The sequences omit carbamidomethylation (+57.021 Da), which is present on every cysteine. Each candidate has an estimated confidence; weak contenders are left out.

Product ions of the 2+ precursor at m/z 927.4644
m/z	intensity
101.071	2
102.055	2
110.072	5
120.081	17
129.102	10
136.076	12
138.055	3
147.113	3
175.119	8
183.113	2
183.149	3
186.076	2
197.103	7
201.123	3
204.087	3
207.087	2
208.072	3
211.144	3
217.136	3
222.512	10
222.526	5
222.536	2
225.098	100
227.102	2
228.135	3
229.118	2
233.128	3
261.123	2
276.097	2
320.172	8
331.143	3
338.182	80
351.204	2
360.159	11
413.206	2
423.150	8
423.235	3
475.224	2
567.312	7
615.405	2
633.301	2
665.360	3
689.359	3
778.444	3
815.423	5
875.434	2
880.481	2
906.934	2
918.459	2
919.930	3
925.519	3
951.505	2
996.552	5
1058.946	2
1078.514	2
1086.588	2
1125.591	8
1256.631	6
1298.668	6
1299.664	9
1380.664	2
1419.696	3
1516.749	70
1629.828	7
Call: SHLPYMEAFILETFR
How sure: secure
Mods: none
Theoretical neutral mass: 1852.9182 Da
Precursor mass error: -2.1 ppm
Explained intensity: 73%
Protein: Cytochrome P450 1A1 (CYP1A1, P04798)
Position in protein: 363-377
Measured neutral mass: 1852.914 Da
Residues whose order the peaks leave open: S1-H2, L11-E12, T13-F14
Assigned peaks:
101.071	2	n/a
102.055	2	immonium E
110.072	5	immonium H
120.081	17	immonium F
129.102	10	n/a
136.076	12	immonium Y
138.055	3	n/a
147.113	3	n/a
175.119	8	y1
183.113	2	n/a
183.149	3	internal LP-28
186.076	2	n/a
197.103	7	a2
201.123	3	n/a
204.087	3	n/a
207.087	2	b2-18
208.072	3	n/a
211.144	3	internal LP
217.136	3	n/a
222.512	10	n/a
222.526	5	n/a
222.536	2	n/a
225.098	100	b2
227.102	2	n/a
228.135	3	n/a
229.118	2	n/a
233.128	3	internal PY-28
261.123	2	internal PY
276.097	2	n/a
320.172	8	b3-18
331.143	3	n/a
338.182	80	b3
351.204	2	n/a
360.159	11	n/a
413.206	2	n/a
423.150	8	n/a
423.235	3	y3
475.224	2	n/a
567.312	7	n/a
615.405	2	n/a
633.301	2	n/a
665.360	3	y5
689.359	3	n/a
778.444	3	y6
815.423	5	y13(2+)
875.434	2	y14-17(2+)
880.481	2	n/a
906.934	2	n/a
918.459	2	precursor-18(2+)
919.930	3	n/a
925.519	3	y7
951.505	2	n/a
996.552	5	y8
1058.946	2	n/a
1078.514	2	n/a
1086.588	2	n/a
1125.591	8	y9
1256.631	6	y10
1298.668	6	n/a
1299.664	9	n/a
1380.664	2	n/a
1419.696	3	y11
1516.749	70	y12
1629.828	7	y13

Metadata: Sample from Homo sapiens. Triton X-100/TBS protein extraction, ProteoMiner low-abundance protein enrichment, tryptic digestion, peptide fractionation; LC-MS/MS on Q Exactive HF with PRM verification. Recorded for this sample: material: bladder tissue; method: LC-MS/MS, Q Exactive HF. The sample was digested using trypsin. Fragmentation used: HCD.